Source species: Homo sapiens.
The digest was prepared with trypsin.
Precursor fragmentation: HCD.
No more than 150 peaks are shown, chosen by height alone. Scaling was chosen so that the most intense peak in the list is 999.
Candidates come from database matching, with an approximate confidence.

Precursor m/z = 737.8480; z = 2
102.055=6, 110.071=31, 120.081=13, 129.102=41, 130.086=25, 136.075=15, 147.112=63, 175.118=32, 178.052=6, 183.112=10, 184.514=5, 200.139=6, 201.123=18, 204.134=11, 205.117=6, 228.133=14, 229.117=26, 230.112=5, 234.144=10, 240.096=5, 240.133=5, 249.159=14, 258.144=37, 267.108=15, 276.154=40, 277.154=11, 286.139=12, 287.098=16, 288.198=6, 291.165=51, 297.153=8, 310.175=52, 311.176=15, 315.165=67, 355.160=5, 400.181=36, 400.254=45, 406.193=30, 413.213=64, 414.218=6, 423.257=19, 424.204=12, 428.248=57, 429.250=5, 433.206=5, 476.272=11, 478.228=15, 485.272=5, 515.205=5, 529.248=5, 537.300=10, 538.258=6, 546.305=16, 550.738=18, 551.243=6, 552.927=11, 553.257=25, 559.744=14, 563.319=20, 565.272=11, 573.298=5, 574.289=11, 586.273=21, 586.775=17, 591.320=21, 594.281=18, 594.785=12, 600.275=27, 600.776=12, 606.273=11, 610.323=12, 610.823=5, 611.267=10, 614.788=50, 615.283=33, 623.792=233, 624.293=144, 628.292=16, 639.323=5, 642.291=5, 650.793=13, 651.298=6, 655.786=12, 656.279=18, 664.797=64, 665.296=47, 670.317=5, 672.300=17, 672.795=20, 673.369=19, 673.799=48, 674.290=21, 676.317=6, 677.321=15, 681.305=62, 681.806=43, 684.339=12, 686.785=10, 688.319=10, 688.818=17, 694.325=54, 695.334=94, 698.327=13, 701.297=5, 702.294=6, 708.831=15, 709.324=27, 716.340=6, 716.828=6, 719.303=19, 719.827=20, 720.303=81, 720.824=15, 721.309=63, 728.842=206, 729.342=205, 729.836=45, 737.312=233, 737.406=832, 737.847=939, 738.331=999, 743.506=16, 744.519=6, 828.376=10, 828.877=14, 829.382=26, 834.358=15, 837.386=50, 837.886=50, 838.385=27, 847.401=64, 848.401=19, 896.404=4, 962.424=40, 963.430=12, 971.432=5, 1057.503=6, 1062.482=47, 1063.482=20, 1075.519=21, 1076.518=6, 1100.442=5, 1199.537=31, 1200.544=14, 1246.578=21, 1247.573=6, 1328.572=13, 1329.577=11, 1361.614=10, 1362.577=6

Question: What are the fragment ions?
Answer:
imm E	102.055
imm H	110.071
y1-H2O	129.102
y1-NH3	130.086
imm Y	136.075
y1	147.112
internal-NL-CO	200.139
a2	201.123
internal-NL	228.133
b2	229.117
a3	258.144
internal-HE	267.108
y2	276.154
b3	286.139
internal-DGN	287.098
b4	400.181
y3	413.213
y3 isotope	414.218
y6^2	424.204
y8^2	538.258
y9-H2O^2	586.273
y9-H2O^2 isotope	586.775
b10^2	600.275
b10^2 isotope	600.776
b6-NH3	611.267
y10-H2O^2	614.788
y10^2	623.792
y10^2 isotope	624.293
b6	628.292
b11-H2O^2	655.786
b11-NH3^2	656.279
b11^2	664.797
b11^2 isotope	665.296
y11-H2O^2	672.300
y11-NH3^2	672.795
y11^2	681.305
y11^2 isotope	681.806
y5	684.339
prec-H2O^2	728.842
prec-H2O^2 isotope	729.342
prec^2	737.847
y6	847.401
y6 isotope	848.401
y7	962.424
y7 isotope	963.430
y8-H2O	1057.503
b9	1062.482
b9 isotope	1063.482
y8	1075.519
y8 isotope	1076.518
b10	1199.537
b10 isotope	1200.544
y10	1246.578
y10 isotope	1247.573
b11	1328.572
b11 isotope	1329.577
y11	1361.614

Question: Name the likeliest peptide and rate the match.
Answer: IDGNLDYRDHEK
Assignment confidence: secure
Not ruled out: n/a